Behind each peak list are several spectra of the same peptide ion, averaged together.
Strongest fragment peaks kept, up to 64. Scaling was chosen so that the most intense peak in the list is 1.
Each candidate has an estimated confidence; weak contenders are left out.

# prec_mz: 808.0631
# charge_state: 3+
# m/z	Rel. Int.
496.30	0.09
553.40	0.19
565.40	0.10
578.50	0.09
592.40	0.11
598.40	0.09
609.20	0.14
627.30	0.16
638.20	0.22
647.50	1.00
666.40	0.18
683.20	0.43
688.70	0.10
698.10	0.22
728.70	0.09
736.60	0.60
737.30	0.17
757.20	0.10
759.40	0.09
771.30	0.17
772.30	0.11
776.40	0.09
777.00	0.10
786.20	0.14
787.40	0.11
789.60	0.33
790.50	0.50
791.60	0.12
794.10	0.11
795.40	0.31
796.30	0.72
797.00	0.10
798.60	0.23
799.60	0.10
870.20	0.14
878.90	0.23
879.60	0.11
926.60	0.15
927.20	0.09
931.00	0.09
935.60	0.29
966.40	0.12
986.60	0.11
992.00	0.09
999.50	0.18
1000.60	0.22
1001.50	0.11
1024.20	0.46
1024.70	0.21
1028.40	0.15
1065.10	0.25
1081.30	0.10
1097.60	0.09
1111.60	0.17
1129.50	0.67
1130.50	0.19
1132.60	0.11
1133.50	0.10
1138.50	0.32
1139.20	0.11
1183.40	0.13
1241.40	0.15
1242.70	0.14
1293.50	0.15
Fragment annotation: y4 553.40, y5 666.40, y7 966.40, y10 1293.50, y10++ 647.50, y11++ 698.10, y15++ 931.00, y18++ 1097.60, b9 1028.40, b10 1129.50, b10++ 565.40, b14++ 786.20, b15++ 878.90, b16++ 935.60, b18++ 1065.10, b19++ 1138.50, b10 13C 1130.50
Shortlist:
1. EVYAVTHDLTPTENWIMQFK (prob. 99%)
Formula: C111H164N26O33S; Calculated monoisotopic mass: 2421.1675 Da; Cleavages seen: 10 of 19; Protein's organism: Rattus norvegicus; Residues the ladder does not order: E1-V2, Y3-V5, T6-L9, P11-E13, M17-Q18

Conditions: Source species: Rattus norvegicus. The fragmentation method was CID. Expect fragment mass errors of up to 0.5 m/z.